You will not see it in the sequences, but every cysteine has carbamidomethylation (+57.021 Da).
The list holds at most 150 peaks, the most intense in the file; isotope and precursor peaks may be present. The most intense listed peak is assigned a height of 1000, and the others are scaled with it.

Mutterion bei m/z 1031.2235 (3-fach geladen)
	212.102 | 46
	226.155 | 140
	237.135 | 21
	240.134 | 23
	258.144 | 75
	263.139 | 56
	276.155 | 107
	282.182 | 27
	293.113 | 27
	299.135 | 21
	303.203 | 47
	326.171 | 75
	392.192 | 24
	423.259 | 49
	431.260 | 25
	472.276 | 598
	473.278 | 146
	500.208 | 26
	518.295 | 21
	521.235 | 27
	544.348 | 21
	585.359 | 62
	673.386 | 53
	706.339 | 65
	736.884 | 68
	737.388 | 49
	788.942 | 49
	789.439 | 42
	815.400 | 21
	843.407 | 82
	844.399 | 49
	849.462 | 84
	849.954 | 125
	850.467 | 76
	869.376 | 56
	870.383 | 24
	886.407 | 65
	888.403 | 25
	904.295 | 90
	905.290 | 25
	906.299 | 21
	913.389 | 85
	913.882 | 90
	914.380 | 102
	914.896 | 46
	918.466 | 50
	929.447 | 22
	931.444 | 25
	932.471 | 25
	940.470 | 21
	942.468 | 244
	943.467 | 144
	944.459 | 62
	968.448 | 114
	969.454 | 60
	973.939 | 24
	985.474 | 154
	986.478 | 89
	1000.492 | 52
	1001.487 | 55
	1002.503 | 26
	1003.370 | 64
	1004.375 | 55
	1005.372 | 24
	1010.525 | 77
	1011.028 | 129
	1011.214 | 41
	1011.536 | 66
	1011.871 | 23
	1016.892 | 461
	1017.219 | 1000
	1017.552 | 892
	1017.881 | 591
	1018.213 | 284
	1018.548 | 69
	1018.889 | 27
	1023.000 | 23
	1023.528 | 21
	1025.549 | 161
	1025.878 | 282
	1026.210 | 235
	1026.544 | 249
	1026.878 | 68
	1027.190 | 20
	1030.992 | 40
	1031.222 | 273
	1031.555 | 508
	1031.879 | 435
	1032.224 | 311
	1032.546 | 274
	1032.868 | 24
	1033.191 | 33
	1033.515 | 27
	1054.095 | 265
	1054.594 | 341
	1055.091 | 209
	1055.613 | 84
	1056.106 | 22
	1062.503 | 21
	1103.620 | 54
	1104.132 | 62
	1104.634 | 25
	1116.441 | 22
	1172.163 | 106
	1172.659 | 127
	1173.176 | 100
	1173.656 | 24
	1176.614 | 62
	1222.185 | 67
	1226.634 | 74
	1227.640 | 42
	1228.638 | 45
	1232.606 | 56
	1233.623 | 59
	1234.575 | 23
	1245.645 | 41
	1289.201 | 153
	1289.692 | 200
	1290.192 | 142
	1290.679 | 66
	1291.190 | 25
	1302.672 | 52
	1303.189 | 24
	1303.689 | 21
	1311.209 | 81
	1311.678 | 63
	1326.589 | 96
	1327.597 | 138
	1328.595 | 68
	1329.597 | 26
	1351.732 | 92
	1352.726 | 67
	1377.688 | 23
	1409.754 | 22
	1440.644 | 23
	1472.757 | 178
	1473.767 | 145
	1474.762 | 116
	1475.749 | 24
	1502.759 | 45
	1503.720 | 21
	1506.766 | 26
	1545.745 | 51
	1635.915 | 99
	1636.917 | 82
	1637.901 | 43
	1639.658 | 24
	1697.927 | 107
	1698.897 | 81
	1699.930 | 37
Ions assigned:
m/z 276.155: y2 +EK
m/z 472.276: y4 +PV
m/z 585.359: y5 +L
m/z 1228.638: y11
m/z 1472.757: y13 +PF
m/z 736.884: y13²⁺
m/z 1697.927: y15 +PK
m/z 849.462: y15²⁺
m/z 1054.095: y19²⁺
m/z 1103.620: y20²⁺ +V
m/z 1172.163: y21²⁺ +H
m/z 392.192: b3 +(carb)-KGY
m/z 521.235: b4 +E
m/z 886.407: b7 +EVH
m/z 985.474: b8 +V
m/z 258.144: y2-H2O
m/z 212.102: b2-NH3
m/z 869.376: b7-NH3
m/z 968.448: b8-NH3
m/z 1699.930: b15-NH3
m/z 1245.645: b22-NH3²⁺
m/z 1025.549: parent-NH3³⁺
m/z 1031.222: parent³⁺
m/z 282.182: int PAL
m/z 326.171: int PVE
m/z 473.278: y4 iso1
m/z 737.388: y13²⁺ iso1
m/z 870.383: b7-NH3 iso1
m/z 969.454: b8-NH3 iso1
m/z 986.478: b8 iso1
m/z 1025.878: parent-NH3³⁺ iso1
m/z 1026.210: parent-NH3³⁺ iso2
m/z 1026.544: parent-NH3³⁺ iso3
m/z 1031.555: parent³⁺ iso1
m/z 1054.594: y19²⁺ iso1
m/z 1055.091: y19²⁺ iso2
m/z 1172.659: y21²⁺ iso1
m/z 1473.767: y13 iso1
m/z 1474.762: y13 iso2
Best match: (carb)-KGYEEVHVPALKPKPFGSEEQLLPVEK [fairly high, 90%]
Modified residues: carbamylation on the N-terminus; Monoisotopic mass: 3090.6390 Da; Precursor error: +3.1 ppm; Explained intensity: 35%; From protein: U5 small nuclear ribonucleoprotein 200 kDa helicase (SNRNP200, O75643); Location: 440-466; Taxon: Homo sapiens

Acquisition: The sample originates from Homo sapiens. The proteins underwent trypsin digestion. The technique used to fragment the peptides was HCD.